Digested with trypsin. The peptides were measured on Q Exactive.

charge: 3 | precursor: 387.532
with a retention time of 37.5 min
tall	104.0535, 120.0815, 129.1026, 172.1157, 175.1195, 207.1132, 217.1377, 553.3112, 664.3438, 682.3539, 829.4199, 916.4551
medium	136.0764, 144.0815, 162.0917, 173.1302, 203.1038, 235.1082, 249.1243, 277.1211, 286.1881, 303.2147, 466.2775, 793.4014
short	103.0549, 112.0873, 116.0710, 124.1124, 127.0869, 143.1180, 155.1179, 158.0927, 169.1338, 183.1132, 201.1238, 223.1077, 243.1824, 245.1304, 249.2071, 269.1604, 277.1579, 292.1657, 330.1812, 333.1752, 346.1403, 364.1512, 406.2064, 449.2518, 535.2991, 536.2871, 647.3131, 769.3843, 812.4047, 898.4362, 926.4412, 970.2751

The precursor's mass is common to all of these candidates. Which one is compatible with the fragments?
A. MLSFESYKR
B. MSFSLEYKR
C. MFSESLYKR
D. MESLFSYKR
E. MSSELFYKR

Choose A, MLSFESYKR. In terms of matched b and y ions, the counts are 9 for A, 3 for B, 3 for C, 5 for D and 3 for E.

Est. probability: 99%
Annotated peaks: 104.0535 (imm(M)); 112.0873 (imm(R-NH3)); 120.0815 (imm(F)); 136.0764 (imm(Y)); 158.0927 (y1-NH3); 173.1302 (int LS-CO); 175.1195 (y1); 183.1132 (int LS-H2O); 201.1238 (int LS); 207.1132 (int SF-CO); 217.1377 (a2); 235.1082 (int SF); 245.1304 (b2); 249.1243 (int FE-CO); 277.1211 (int FE); 277.1579 (y4(2+)); 286.1881 (y2-NH3); 292.1657 (int YK); 303.2147 (y2); 346.1403 (int SFE-H2O); 364.1512 (int SFE); 406.2064 (y6-H2O(2+)); 449.2518 (y3-NH3); 466.2775 (y3); 535.2991 (y4-H2O); 536.2871 (y4-NH3); 553.3112 (y4); 664.3438 (y5-H2O); 682.3539 (y5); 829.4199 (y6); 898.4362 (y7-H2O); 916.4551 (y7)